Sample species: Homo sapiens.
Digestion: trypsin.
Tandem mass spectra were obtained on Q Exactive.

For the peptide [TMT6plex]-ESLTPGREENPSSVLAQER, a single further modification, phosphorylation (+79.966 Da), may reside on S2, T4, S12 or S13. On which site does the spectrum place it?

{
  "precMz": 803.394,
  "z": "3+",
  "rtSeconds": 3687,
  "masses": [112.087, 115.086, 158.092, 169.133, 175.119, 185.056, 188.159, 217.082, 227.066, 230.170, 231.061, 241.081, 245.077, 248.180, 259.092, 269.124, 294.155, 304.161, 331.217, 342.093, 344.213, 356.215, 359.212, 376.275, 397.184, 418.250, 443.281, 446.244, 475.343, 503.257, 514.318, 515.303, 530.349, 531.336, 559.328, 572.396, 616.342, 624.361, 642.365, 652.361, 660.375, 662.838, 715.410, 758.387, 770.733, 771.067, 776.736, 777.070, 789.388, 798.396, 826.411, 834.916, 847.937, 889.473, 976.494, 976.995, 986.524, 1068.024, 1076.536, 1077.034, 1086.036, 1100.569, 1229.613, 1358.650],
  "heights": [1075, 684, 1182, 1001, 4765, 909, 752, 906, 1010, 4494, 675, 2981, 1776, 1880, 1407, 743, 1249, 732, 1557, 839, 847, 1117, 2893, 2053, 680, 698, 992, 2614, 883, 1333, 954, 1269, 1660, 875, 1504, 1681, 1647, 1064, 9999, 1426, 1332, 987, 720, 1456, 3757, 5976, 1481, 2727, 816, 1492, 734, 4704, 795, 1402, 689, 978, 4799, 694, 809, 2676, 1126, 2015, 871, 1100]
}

The answer is T4, corresponding to [TMT6plex]-ESLT[Phospho]PGREENPSSVLAQER. b2 at 446.244 and b3 at 559.328 can be matched with the modification on T4, but not with it on S2. The signal assigned to y15^2 at 834.916, y9 at 986.524 and y10 at 1100.569 is compatible with T4 and not with S12. T4 fits y15^2 at 834.916, y9 at 986.524 and y10 at 1100.569; the alternative, S13, fails to.

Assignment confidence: firm, 99%
What each peak is: 112.09 (R-NH3 immonium) | 158.09 (y1-NH3) | 175.12 (y1) | 230.17 (tag ion) | 241.08 (internal EE-H2O) | 259.09 (internal EE) | 304.16 (y2) | 331.22 (a1) | 359.21 (b1) | 418.25 (a2) | 446.24 (b2) | 503.26 (y4) | 531.34 (a3) | 559.33 (b3) | 616.34 (y5) | 642.37 (b4-H3PO4) | 662.84 (b10-H3PO4^2) | 715.41 (y6) | 770.73 (precursor-H3PO4^3) | 771.07 (precursor-H3PO4^3+i) | 798.40 (b13-H3PO4^2) | 826.41 (y15-NH3^2) | 834.92 (y15^2) | 847.94 (b14-H3PO4^2) | 889.47 (y8) | 976.49 (y18-H3PO4^2) | 977.00 (y18-H3PO4^2+i) | 986.52 (y9) | 1100.57 (y10) | 1229.61 (y11) | 1358.65 (y12)